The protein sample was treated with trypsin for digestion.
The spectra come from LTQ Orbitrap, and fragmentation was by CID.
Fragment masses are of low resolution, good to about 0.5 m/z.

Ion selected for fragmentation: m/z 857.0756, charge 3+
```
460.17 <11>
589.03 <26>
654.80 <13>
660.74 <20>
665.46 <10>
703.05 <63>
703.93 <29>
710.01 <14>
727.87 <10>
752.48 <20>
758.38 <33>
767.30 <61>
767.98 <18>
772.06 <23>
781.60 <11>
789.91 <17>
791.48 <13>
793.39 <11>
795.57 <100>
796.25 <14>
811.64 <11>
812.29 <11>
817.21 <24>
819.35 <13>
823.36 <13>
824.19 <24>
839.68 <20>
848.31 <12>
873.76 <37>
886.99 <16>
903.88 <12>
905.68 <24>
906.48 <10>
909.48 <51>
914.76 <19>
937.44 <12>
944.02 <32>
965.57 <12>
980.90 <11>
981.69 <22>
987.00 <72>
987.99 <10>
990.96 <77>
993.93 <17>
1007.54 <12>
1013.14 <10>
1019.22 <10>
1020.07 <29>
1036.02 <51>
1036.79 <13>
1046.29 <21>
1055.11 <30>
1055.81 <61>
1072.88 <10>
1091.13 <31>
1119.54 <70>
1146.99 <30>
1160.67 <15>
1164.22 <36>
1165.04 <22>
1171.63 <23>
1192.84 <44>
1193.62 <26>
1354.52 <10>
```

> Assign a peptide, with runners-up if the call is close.
1. AIFGAEYANVQPHSGSQANM(+15.99)AAYR | very high

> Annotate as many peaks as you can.
795.57 y(22)+++ | 990.96 y(18)++ | 1119.54 y(21)++ | 703.05 y(13)++ | 1055.81 y(19)++ | 767.30 y(14)++ | 1036.02 b(10)+ or b(20)-H2O++ | 909.48 y(17)++ | 1192.84 y(22)++ | 873.76 y(16)++ | 1164.22 b(11)+ | 1091.13 y(20)++ | 589.03 b(6)+ | 772.06 b(15)++ | 1165.04 b(11)+ iso1 | 914.76 b(18)++ | 654.80 y(12)++ | 812.29 y(7)+ | 1019.22 b(10)-NH3+

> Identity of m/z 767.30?
The peak at m/z 767.30 is the ion y(14)++, which here means the last 14 residues (QPHSGSQANMAAYR), charge 2+.